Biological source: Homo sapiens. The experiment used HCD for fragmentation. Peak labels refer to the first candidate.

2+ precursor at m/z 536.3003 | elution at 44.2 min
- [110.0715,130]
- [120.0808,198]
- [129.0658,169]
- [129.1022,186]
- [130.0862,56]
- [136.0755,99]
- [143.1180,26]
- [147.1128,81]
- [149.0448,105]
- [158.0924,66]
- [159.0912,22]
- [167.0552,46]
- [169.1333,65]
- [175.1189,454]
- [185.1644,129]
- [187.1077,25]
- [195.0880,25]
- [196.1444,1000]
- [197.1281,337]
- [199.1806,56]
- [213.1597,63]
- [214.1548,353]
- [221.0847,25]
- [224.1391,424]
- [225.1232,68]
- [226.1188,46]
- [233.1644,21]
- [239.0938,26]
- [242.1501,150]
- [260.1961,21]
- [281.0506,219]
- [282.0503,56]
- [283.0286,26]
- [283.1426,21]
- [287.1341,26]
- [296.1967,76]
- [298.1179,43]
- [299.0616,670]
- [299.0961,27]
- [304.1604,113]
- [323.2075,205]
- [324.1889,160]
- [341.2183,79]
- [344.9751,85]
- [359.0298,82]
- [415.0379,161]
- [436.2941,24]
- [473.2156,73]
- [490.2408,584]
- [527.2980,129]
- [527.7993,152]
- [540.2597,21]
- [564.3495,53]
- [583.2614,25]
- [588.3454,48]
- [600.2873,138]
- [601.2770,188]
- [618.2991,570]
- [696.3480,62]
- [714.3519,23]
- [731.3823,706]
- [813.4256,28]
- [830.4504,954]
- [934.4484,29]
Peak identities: y1 (175.12), y2 (304.16), y3 (490.24), y4 (618.30), y5 (731.38), y6 (830.45), b2 (242.15), b3 (341.22), y1-NH3 (158.09), y2-NH3 (287.13), y3-NH3 (473.22), y4-H2O (600.29), y4-NH3 (601.28), y5-NH3 (714.35), y6-NH3 (813.43), b2-H2O (224.14), b2-NH3 (225.12), b3-H2O (323.21), b3-NH3 (324.19), b4-H2O (436.29), b5-H2O (564.35), a2 (214.15), precursor-H2O++ (527.30), int IV-CO (185.16), int IV (213.16), W immonium (159.09), precursor-H2O++ iso1 (527.80)
Candidate peptides:
#1 QIVLQWER, probability 0.99
Mods: none
Chemical formula: C49H78N14O13
Precursor mass error: -1.1 ppm
Explained intensity: 57%
Taxon: Homo sapiens
Precursor neutral mass: 1070.586 Da
Stretches of unproven order: Q1-I2